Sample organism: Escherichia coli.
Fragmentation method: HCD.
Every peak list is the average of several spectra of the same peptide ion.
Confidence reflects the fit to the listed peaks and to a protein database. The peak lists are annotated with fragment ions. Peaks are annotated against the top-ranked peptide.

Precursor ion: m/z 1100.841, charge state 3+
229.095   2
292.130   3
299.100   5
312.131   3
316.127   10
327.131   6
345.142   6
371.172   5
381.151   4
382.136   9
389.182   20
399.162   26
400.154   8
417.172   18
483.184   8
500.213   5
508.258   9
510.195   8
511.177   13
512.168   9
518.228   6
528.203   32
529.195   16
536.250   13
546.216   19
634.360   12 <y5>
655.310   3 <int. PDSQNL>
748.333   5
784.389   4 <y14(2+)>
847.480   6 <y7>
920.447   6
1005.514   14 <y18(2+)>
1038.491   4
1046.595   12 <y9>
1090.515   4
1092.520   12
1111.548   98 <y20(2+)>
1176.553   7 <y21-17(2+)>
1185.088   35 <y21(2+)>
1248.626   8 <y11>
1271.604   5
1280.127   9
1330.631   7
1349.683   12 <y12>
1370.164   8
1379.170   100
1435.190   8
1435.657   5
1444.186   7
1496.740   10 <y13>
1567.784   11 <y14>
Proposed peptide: SN(deam)N(deam)TEPTWFPDSQNLAFTSDQAGRPQVYK
Confidence: weak
Not ruled out: SNNTEPTWFPDSQ(deam)N(deam)LAFTSDQAGRPQVYK - weak
Same sequence; the site is what is uncertain.
Protein match: Tol-Pal system protein TolB (tolB, P0A855) | Location: 288-316